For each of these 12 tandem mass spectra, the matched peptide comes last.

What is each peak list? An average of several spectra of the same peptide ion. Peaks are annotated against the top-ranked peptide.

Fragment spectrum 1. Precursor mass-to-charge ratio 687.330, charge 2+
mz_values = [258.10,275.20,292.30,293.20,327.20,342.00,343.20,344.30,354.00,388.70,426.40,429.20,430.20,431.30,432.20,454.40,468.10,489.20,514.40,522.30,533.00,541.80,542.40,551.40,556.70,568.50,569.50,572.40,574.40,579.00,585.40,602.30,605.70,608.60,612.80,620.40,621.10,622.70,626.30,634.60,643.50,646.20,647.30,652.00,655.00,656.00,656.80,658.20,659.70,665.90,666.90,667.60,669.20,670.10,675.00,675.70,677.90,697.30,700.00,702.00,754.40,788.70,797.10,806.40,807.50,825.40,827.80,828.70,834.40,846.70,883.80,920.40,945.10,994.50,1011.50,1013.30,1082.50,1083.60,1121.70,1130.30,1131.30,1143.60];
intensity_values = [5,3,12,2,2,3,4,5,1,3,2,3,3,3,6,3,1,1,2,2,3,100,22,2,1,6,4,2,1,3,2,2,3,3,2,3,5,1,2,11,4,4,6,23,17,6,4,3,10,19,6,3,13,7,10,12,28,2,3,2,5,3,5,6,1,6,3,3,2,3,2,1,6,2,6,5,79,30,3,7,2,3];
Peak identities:
* 454.40 = y4
* 568.50 = y5 +N
* 754.40 = y7 +GE
* 825.40 = y8 +A
* 1082.50 = y10 +PC(+57.02)
* 541.80 = y10 2+
* 292.30 = b2 +YQ
* 620.40 = b5 +PC(+57.02)A
* 806.40 = b7 +GE
* 920.40 = b8 +N
* 551.40 = y5-NH3
* 275.20 = b2-NH3
* 602.30 = b5-H2O
* 1083.60 = y10 13C
Hits: {"YQPC(+57.02)AGENPLPK": 0.99}
Formula: C60H92N16O19S
Bond coverage: 5 of 11
Order taken from the database: Y1-Q2, P3-C4, G6-E7, P9-K12

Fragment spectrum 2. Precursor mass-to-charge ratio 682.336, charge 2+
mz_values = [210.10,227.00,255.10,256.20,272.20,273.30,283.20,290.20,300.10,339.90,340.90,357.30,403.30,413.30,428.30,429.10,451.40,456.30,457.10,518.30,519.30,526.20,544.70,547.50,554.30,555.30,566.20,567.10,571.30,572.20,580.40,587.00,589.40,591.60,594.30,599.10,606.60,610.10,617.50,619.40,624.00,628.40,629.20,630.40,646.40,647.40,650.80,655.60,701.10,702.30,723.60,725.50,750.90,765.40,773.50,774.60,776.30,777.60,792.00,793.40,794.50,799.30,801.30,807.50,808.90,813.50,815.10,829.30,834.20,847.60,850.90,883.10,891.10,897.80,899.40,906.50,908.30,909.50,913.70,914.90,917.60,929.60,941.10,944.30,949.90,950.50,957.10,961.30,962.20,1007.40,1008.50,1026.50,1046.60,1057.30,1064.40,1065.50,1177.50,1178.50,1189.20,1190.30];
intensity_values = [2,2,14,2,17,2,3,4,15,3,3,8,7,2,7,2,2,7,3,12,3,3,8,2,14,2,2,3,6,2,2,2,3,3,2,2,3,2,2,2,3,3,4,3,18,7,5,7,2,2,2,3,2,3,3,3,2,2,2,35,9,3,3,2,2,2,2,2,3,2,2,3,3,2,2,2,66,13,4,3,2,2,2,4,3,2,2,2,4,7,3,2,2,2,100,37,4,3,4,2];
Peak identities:
* 290.20 = y2 +DR
* 403.30 = y3 +I
* 518.30 = y4 +D
* 646.40 = y5 +Q
* 793.40 = y6 +F
* 908.30 = y7 +D
* 1064.40 = y9 +GV
* 300.10 = b2 +WL
* 357.30 = b3 +G
* 456.30 = b4 +V
* 571.30 = b5 +D
* 628.40 = y5-H2O
* 554.30 = b5-NH3
* 428.30 = a4
* 272.20 = a2 or y2-H2O
* 457.10 = b4 13C
* 519.30 = y4 13C
* 555.30 = b5-NH3 13C
* 572.20 = b5 13C
* 647.40 = y5 13C
* 794.50 = y6 13C
* 1065.50 = y9 13C
Hits: {"WLGVDFQDIDR": 0.99}
Formula: C62H90N16O19
Bond coverage: 8 of 10
Order taken from the database: W1-L2, D10-R11

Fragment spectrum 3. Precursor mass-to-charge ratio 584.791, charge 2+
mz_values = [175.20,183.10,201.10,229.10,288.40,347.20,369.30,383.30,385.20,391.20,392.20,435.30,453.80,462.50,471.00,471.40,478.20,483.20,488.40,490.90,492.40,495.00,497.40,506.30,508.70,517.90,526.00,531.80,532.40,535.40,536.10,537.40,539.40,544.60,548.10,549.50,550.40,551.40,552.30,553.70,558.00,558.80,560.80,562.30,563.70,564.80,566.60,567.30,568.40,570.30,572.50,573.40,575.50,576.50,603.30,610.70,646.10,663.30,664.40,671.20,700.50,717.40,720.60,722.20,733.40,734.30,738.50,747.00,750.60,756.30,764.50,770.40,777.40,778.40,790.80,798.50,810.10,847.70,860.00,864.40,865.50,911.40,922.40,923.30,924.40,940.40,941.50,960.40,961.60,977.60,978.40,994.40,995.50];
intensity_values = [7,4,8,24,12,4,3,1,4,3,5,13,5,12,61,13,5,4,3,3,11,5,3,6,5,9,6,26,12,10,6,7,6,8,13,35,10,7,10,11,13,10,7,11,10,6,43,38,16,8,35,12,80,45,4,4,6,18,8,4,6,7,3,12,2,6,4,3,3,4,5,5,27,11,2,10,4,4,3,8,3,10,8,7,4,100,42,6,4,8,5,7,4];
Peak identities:
* 175.20 = y1 +R
* 288.40 = y2 +I
* 435.30 = y3 +F
* 549.50 = y4 +N
* 663.30 = y5 +N
* 777.40 = y6 +N
* 940.40 = y7 +Y
* 471.00 = y7 2+
* 535.40 = y8 2+ +E
* 229.10 = b2 +VE
* 392.20 = b3 +Y
* 506.30 = b4 +N
* 734.30 = b6 +NN
* 994.40 = b8 +FI
* 603.30 = b5-NH3
* 864.40 = b7-NH3
* 201.10 = a2
* 575.50 = parent-H2O 2+
* 550.40 = y4 13C
* 664.40 = y5 13C
* 778.40 = y6 13C
* 865.50 = b7-NH3 13C
* 941.50 = y7 13C
* 995.50 = b8 13C
Hits: {"VEYNNNFIR": 0.99}
Formula: C52H77N15O16
Bond coverage: 8 of 8
Order taken from the database: none

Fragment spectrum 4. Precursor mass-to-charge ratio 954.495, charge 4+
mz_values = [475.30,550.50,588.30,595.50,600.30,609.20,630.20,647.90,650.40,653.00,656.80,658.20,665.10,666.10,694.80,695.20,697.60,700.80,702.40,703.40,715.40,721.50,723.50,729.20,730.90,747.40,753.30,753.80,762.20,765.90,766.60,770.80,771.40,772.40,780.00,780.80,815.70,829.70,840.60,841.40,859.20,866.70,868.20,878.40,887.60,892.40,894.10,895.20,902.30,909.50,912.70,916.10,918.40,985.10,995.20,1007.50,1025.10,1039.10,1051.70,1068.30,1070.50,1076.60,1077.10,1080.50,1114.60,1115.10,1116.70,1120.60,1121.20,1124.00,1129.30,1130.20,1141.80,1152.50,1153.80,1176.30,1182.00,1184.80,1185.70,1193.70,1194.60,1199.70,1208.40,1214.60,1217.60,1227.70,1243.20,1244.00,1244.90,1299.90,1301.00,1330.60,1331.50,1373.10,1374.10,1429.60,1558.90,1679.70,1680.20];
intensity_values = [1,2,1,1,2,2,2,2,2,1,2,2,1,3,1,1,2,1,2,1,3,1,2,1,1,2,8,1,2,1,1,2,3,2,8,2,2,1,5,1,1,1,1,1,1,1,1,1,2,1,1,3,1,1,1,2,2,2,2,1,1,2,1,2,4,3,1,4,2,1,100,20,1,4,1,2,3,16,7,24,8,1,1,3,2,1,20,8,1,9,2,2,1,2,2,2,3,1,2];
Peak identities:
* 702.40 = y6
* 1007.50 = y17 2+
* 1080.50 = y18 2+ +F
* 1129.30 = y19 2+ +P
* 753.30 = y19 3+
* 1193.70 = y20 2+ +E
* 1243.20 = y21 2+ +V
* 1299.90 = y22 2+ +L
* 916.10 = y23 3+ +F
* 1330.60 = b12
* 715.40 = b13 2+ +V
* 1558.90 = b14 +E
* 780.00 = b14 2+
* 1152.50 = b30 3+
* 1184.80 = y20-H2O 2+
* 1331.50 = b12 13C
Hits: {"VQHAVGYLTTFLVEPFVPHPPNTEYYININSVR": 0.99}
Formula: C179H264N44O49
Bond coverage: 9 of 32
Order taken from the database: V1-T10, V17-I27, N28-N30, S31-R33

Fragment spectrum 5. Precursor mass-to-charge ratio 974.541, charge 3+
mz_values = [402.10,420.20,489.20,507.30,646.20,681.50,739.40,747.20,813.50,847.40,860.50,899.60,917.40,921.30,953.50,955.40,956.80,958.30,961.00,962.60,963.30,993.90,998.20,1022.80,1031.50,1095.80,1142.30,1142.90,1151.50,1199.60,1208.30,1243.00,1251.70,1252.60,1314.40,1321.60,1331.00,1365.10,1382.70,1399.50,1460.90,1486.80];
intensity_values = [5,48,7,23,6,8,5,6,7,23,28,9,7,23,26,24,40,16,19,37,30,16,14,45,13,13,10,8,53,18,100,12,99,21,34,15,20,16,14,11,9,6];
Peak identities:
* 420.20 = y4
* 507.30 = y5 +S
* 847.40 = y8 +NLI
* 739.40 = y14 2+
* 953.50 = y20 2+
* 1031.50 = y22 2+ +GV
* 860.50 = b9
* 921.30 = b21 2+
* 1151.50 = b25 2+
* 1208.30 = b26 2+ +I
* 1251.70 = b27 2+ +S
* 1331.00 = b29 2+ +GT
* 402.10 = y4-H2O
* 489.20 = y5-H2O
* 1460.90 = y14-NH3
* 1022.80 = y22-H2O 2+
* 1314.40 = y29-H2O 2+
* 899.60 = b10-H2O
* 1142.90 = b25-H2O 2+
* 1243.00 = b27-H2O 2+
Hits: {"YIGAGLATIGVSGAGVGIGLIFSNLISGTSR": 0.90}
Formula: C131H217N35O40
Bond coverage: 9 of 30
Order taken from the database: Y1-I9, G10-V11, S12-G17, I18-I21, F22-S23, N24-L25, G28-T29, S30-R31

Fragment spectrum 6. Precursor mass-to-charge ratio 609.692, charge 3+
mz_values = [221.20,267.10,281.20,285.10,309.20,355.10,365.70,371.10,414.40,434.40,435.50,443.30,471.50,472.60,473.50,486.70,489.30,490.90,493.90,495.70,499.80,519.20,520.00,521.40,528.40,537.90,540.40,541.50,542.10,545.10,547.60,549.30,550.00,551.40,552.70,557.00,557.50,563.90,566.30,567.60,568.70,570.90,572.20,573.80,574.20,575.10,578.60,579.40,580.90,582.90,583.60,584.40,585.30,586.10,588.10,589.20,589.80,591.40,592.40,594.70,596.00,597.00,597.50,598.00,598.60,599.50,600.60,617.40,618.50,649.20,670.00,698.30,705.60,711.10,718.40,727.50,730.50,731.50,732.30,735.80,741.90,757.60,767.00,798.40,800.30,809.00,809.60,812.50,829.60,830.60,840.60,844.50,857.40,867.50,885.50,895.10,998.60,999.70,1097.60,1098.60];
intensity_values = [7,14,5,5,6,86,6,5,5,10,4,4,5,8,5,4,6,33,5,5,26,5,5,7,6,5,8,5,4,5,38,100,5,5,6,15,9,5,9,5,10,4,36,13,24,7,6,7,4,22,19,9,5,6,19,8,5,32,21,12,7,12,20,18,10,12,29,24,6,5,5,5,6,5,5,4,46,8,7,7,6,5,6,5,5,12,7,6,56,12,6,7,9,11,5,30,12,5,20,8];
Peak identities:
* 617.40 = y5
* 730.50 = y6 +I
* 829.60 = y7 +V
* 579.40 = y10 2+ +QSL
* 798.40 = b8
* 885.50 = b9 +S
* 443.30 = b9 2+
* 998.60 = b10 +L
* 499.80 = b10 2+
* 1097.60 = b11 +V
* 549.30 = b11 2+
* 812.50 = y7-NH3
* 355.10 = b4-H2O
* 867.50 = b9-H2O
* 434.40 = b9-H2O 2+
* 490.90 = b10-H2O 2+
* 597.00 = b12-H2O 2+
* 618.50 = y5 13C
* 731.50 = y6 13C
* 830.60 = y7 13C
* 999.70 = b10 13C
* 1098.60 = b11 13C
Hits: {"TPSSLAIQSLVIPPIYK": 0.99}
Formula: C86H143N19O24
Bond coverage: 6 of 16
Order taken from the database: T1-I7, P13-K17

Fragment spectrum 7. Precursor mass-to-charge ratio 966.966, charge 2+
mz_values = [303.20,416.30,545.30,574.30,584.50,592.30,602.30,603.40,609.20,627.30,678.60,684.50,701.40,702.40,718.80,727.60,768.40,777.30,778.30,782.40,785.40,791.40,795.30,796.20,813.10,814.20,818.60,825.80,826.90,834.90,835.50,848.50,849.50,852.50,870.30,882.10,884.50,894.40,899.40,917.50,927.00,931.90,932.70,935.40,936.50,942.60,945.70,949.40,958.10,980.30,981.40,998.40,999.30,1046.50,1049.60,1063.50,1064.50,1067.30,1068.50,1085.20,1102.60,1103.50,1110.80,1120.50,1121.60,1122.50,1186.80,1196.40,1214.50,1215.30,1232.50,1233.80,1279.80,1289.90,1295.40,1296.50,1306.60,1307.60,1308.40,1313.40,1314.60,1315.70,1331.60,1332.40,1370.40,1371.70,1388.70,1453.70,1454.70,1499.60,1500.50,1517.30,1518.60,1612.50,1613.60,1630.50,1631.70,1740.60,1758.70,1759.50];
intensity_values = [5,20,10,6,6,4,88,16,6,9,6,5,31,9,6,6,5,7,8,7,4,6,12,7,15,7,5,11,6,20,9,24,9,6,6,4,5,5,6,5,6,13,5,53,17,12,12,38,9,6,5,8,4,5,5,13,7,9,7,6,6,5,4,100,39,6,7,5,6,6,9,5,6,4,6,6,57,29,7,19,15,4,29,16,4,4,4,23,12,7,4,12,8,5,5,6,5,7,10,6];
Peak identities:
* 303.20 = y2 +QR
* 416.30 = y3 +L
* 545.30 = y4 +E
* 602.30 = y5 +G
* 701.40 = y6 +V
* 848.50 = y7 +F
* 935.40 = y8 +S
* 1063.50 = y9 +Q
* 1120.50 = y10 +G
* 1306.60 = y11 +W
* 1453.70 = y12 +F
* 791.40 = y13 2+ +Q
* 834.90 = y14 2+ +S
* 627.30 = b5
* 870.30 = b7 +WG
* 998.40 = b8 +Q
* 1232.50 = b10 +SF
* 1331.60 = b11 +V
* 1388.70 = b12 +G
* 1758.70 = b15 +ELQ
* 917.50 = y8-H2O
* 1046.50 = y9-NH3
* 1102.60 = y10-H2O
* 609.20 = b5-H2O
* 795.30 = b6-H2O
* 980.30 = b8-H2O
* 1214.50 = b10-H2O
* 1499.60 = b13-H2O
* 785.40 = a6
* 958.10 = parent-H2O 2+
* 603.40 = y5 13C
* 702.40 = y6 13C
* 849.50 = y7 13C
* 936.50 = y8 13C
* 999.30 = b8 13C
* 1064.50 = y9 13C
* 1121.60 = y10 13C
* 1215.30 = b10-H2O 13C
* 1307.60 = y11 13C
* 1332.40 = b11 13C
* 1454.70 = y12 13C
* 1500.50 = b13-H2O 13C
* 1759.50 = b15 13C
Hits: {"YTSQFWGQSFVGELQR": 0.99}
Formula: C89H125N23O26
Bond coverage: 14 of 15
Order taken from the database: Y1-T2

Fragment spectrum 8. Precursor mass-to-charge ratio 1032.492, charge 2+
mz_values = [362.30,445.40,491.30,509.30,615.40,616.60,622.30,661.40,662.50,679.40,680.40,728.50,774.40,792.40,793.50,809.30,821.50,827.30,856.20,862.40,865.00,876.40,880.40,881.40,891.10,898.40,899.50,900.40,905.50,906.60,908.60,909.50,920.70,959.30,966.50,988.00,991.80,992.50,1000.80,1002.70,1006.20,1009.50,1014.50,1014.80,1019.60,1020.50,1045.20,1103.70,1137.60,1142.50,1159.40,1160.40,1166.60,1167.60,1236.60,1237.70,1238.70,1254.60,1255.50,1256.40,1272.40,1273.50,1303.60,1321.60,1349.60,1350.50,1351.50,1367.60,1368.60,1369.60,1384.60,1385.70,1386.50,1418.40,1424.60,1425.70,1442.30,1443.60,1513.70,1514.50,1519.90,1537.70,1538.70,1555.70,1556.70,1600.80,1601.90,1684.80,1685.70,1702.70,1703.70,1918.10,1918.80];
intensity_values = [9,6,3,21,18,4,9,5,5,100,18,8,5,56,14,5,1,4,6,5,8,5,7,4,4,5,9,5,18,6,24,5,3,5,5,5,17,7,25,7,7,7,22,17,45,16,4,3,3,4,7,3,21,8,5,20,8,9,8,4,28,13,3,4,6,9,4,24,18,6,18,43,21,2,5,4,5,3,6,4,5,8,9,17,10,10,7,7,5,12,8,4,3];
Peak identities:
* 362.30 = y3 +SQK
* 509.30 = y4 +M(+15.99)
* 622.30 = y5 +L
* 679.40 = y6 +G
* 792.40 = y7 +L
* 905.50 = y8 +I
* 1019.60 = y9 +N
* 1166.60 = y10 +F
* 1237.70 = y11 +A
* 1384.60 = y12 +M(+15.99)
* 1513.70 = y13 +E
* 1600.80 = y14 +S
* 865.00 = y15 2+ +Q
* 908.60 = y16 2+ +S
* 827.30 = b7
* 898.40 = b8 +A
* 1159.40 = b10 +FN
* 1272.40 = b11 +I
* 1385.70 = b12 +L
* 1555.70 = b14 +GL
* 1702.70 = b15 +M(+15.99)
* 491.30 = y4-H2O
* 661.40 = y6-H2O
* 774.40 = y7-H2O
* 899.50 = y16-H2O 2+
* 809.30 = b7-H2O
* 880.40 = b8-H2O
* 1142.50 = b10-NH3
* 1254.60 = b11-H2O
* 1424.60 = b13-H2O
* 1537.70 = b14-H2O
* 1538.70 = b14-NH3
* 1684.80 = b15-H2O
* 1367.60 = b12-H2O or y12-NH3
* 793.50 = y7 13C
* 906.60 = y8 13C
* 1020.50 = y9 13C
* 1160.40 = b10 13C
* 1167.60 = y10 13C
* 1238.70 = y11 13C
* 1273.50 = b11 13C
* 1386.50 = b12 13C
* 1514.50 = y13 13C
* 1556.70 = b14 13C
* 1601.90 = y14 13C
* 1703.70 = b15 13C
Hits: {"TFSQSEM(+15.99)AFNILGLM(+15.99)SQK": 0.99}
Formula: C89H142N22O30S2
Bond coverage: 14 of 17
Order taken from the database: T1-F2, S16-K18

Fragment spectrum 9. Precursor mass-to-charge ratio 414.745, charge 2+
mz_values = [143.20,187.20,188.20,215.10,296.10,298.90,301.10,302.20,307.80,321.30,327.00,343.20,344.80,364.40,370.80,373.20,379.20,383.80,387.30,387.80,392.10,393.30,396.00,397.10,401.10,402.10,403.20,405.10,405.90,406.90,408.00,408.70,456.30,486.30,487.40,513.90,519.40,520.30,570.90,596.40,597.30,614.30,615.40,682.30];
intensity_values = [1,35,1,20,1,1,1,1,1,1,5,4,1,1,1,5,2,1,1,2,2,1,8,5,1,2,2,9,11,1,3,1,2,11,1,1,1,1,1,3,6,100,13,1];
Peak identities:
* 373.20 = y3 +PEK
* 486.30 = y4 +L
* 614.30 = y5 +Q
* 215.10 = b2 +TI
* 343.20 = b3 +Q
* 456.30 = b4 +L
* 596.40 = y5-H2O
* 597.30 = y5-NH3
* 187.20 = a2
* 405.90 = parent-H2O 2+
* 487.40 = y4 13C
* 615.40 = y5 13C
Hits: {"TIQLPEK": 0.98}
Formula: C37H65N9O12
Bond coverage: 3 of 6
Order taken from the database: T1-I2, P5-K7

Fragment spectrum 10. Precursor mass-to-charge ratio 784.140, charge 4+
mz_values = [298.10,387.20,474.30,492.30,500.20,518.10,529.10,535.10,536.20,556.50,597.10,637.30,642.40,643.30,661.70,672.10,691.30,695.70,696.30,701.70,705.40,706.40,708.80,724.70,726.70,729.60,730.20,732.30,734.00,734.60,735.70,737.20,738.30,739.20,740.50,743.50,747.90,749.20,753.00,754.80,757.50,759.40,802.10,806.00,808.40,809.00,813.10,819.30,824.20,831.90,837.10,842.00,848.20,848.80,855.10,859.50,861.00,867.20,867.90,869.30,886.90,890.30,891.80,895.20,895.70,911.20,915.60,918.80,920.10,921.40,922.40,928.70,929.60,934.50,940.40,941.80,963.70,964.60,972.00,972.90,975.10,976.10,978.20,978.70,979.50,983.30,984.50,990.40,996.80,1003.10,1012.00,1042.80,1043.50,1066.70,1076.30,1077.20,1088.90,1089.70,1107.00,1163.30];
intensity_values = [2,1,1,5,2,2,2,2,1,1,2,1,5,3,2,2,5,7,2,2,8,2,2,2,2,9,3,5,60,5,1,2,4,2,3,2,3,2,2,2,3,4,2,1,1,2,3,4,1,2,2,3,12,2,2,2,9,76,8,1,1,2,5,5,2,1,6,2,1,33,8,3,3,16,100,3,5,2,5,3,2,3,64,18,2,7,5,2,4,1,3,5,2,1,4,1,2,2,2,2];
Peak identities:
* 642.40 = y5
* 983.30 = y8 +PED
* 802.10 = y14 2+
* 848.20 = y23 3+
* 867.20 = y24 3+ +G
* 921.40 = y25 3+ +Y
* 940.40 = y26 3+ +G
* 978.20 = y27 3+ +I
* 861.00 = y24-H2O 3+
* 934.50 = y26-H2O 3+ or y26-NH3 3+
* 643.30 = y5 13C
Hits: {"TTIGYGSELQGTHSVHGSPLKPEDC(+57.02)VHVK": 0.99}
Formula: C135H213N39O45S
Bond coverage: 8 of 28
Order taken from the database: S7-V15, H16-K21, P22-D24, C25-K29

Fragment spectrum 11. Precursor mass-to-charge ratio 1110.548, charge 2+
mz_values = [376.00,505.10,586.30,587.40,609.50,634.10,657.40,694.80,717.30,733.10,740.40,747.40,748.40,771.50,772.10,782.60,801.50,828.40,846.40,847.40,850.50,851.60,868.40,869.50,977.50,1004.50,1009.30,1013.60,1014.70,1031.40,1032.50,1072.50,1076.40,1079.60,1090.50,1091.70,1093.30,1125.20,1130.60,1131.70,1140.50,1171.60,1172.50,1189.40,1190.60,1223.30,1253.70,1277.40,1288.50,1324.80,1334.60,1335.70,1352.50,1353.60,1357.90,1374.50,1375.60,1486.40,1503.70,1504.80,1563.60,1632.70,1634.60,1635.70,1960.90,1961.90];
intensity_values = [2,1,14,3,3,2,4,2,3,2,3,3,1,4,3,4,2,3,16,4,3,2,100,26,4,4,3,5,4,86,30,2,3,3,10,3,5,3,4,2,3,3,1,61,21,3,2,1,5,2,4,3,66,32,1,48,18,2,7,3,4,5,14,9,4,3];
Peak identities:
* 586.30 = y5
* 657.40 = y6 +A
* 771.50 = y7 +N
* 868.40 = y8 +P
* 1031.40 = y9 +Y
* 1130.60 = y10 +V
* 1374.50 = y12 +PF
* 1503.70 = y13 +E
* 1632.70 = y14 +E
* 1004.50 = y17 2+ +VEM(+15.99)
* 717.30 = b6
* 846.40 = b7 +E
* 1090.50 = b9 +PF
* 1189.40 = b10 +V
* 1352.50 = b11 +Y
* 1563.60 = b13 +PN
* 1634.60 = b14 +A
* 1960.90 = b17 +PND
* 850.50 = y8-H2O
* 1013.60 = y9-H2O
* 828.40 = b7-H2O
* 1072.50 = b9-H2O
* 1171.60 = b10-H2O
* 1334.60 = b11-H2O
* 587.40 = y5 13C
* 847.40 = b7 13C
* 869.50 = y8 13C
* 1032.50 = y9 13C
* 1091.70 = b9 13C
* 1131.70 = y10 13C
* 1190.60 = b10 13C
* 1335.70 = b11-H2O 13C
* 1353.60 = b11 13C
* 1375.60 = y12 13C
* 1504.80 = y13 13C
* 1635.70 = b14 13C
* 1961.90 = b17 13C
Hits: {"VIVEM(+15.99)EEPFVYPNAPNDLK": 0.99}
Formula: C101H154N22O32S
Bond coverage: 11 of 18
Order taken from the database: V1-I2, V3-M5, P8-F9, P15-D17, L18-K19

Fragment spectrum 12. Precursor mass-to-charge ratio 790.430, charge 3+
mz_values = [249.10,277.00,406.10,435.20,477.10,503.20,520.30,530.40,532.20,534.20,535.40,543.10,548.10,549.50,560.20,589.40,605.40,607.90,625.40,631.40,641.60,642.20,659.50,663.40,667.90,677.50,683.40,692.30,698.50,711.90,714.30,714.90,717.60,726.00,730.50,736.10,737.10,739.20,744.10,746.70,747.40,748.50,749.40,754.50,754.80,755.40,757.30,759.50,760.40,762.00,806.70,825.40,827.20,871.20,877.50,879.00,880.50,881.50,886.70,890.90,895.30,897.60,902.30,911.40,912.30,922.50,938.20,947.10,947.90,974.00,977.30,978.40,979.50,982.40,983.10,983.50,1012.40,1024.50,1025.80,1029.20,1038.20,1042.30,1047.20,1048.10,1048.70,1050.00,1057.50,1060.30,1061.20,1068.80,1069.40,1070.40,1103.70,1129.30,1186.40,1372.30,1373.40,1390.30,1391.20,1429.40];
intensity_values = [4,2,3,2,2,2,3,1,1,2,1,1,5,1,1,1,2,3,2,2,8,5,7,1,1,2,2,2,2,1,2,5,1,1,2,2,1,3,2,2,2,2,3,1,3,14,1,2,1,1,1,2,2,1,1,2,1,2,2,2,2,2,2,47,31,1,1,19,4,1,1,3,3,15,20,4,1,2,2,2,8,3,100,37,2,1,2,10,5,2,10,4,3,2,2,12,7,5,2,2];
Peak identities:
* 1069.40 = y9
* 911.40 = y17 2+
* 947.10 = y18 2+ +A
* 982.40 = y19 2+ +A
* 1047.20 = y20 2+ +E
* 277.00 = b2 +YI
* 406.10 = b3 +E
* 548.10 = b5 +AA
* 1038.20 = y20-H2O 2+
* 249.10 = a2
* 520.30 = a5
* 1070.40 = y9 13C
Hits: {"YIEAAPALLSGTIPTPYHEVVK": 0.99}
Formula: C111H173N25O32
Bond coverage: 5 of 21
Order taken from the database: Y1-I2, P6-I13, P14-K22

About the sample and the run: Sampled organism(s): Schizosaccharomyces pombe. Peptides were fragmented with CID. Low-resolution MS/MS; allow 0.5 m/z on fragment masses.